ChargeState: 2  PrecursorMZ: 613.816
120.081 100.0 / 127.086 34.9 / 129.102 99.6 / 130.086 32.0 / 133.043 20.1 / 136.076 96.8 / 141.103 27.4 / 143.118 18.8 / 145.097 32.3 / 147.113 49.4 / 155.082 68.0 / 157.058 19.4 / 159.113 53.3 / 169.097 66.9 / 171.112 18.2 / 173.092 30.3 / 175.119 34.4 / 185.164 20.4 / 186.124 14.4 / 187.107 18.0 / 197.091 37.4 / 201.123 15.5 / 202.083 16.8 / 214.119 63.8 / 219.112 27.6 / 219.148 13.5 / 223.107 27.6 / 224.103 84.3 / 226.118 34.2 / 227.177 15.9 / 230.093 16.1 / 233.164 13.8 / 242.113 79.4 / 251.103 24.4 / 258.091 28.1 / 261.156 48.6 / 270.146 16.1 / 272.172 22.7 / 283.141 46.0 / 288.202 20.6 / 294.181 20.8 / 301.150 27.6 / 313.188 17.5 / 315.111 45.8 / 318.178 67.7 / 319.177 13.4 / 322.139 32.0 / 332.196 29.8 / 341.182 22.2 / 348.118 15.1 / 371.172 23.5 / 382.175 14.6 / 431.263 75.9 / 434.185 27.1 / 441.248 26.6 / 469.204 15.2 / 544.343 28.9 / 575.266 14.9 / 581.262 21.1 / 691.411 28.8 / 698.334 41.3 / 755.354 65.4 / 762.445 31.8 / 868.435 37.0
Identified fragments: {"y1": 147.113, "y2": 294.181, "y3": 441.248, "y5": 698.334, "y6": 755.354, "y7": 868.435, "b2": 173.092, "y1-H2O": 129.102, "y1-NH3": 130.086, "b2-H2O": 155.082, "b3-H2O": 242.113, "b4-H2O": 341.182, "a2": 145.097, "int GPC(+57.02)": 315.111, "imm. F": 120.081, "imm. C(cam)": 133.043}
Call: ATSVIGPC(+57.02)FFK
Confidence in the match: 0.99
Intensity explained: 34%; Observed mass: 1225.617 Da

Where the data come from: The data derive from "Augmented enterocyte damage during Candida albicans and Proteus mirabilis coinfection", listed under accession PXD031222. The study covers Candida albicans and Proteus mirabilis HI4320. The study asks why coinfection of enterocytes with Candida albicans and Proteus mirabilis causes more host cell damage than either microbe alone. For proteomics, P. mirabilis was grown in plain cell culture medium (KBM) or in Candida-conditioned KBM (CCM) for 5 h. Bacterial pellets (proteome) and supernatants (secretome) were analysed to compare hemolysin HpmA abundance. Recorded for this sample: strain: HI4320; medium: KBM cell culture medium; treatment: none (unconditioned medium); time: 5 h. Proteins were proteolysed with trypsin. Instrument used: Q Exactive HF.